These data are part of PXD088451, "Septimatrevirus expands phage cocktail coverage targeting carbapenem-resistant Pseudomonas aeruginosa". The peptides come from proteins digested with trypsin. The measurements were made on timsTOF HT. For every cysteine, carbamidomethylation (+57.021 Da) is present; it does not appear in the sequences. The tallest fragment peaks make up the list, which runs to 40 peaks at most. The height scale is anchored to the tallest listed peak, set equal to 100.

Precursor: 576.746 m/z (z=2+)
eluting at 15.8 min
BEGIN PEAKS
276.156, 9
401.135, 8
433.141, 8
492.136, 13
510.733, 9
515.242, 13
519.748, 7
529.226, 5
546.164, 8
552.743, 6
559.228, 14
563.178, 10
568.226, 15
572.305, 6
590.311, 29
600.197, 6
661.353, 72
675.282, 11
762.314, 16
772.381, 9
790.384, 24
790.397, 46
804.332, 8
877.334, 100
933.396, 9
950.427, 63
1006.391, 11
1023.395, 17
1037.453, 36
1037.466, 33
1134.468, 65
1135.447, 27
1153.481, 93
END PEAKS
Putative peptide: DSCEAAKDEK
Assignment confidence: secure
Modified residues: only the fixed ones; Calculated monoisotopic mass: 1151.4765 Da; Intensity explained: 55%; Cleavages seen: 8 of 9; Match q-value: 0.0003; Protein match: Phage protein (A0A6M4BD45); Residues: 13-22; Observed mass: 1151.477 Da; Order not fixed by the main ion series: A6-K7
What each peak is:
BEGIN PEAKS
276.156, 9 <y2>
401.135, 8 <unknown>
433.141, 8 <unknown>
492.136, 13 <b4>
510.733, 9 <unknown>
515.242, 13 <unknown>
519.748, 7 <unknown>
529.226, 5 <unknown>
546.164, 8 <unknown>
552.743, 6 <unknown>
559.228, 14 <unknown>
563.178, 10 <b5>
568.226, 15 <precursor-NH3²⁺>
572.305, 6 <y5-H2O>
590.311, 29 <y5>
600.197, 6 <unknown>
661.353, 72 <y6>
675.282, 11 <unknown>
762.314, 16 <b7>
772.381, 9 <y7-H2O>
790.384, 24 <unknown>
790.397, 46 <y7>
804.332, 8 <unknown>
877.334, 100 <b8>
933.396, 9 <y8-NH3>
950.427, 63 <y8>
1006.391, 11 <b9>
1023.395, 17 <unknown>
1037.453, 36 <y9>
1037.466, 33 <unknown>
1134.468, 65 <unknown>
1135.447, 27 <unknown>
1153.481, 93 <unknown>
END PEAKS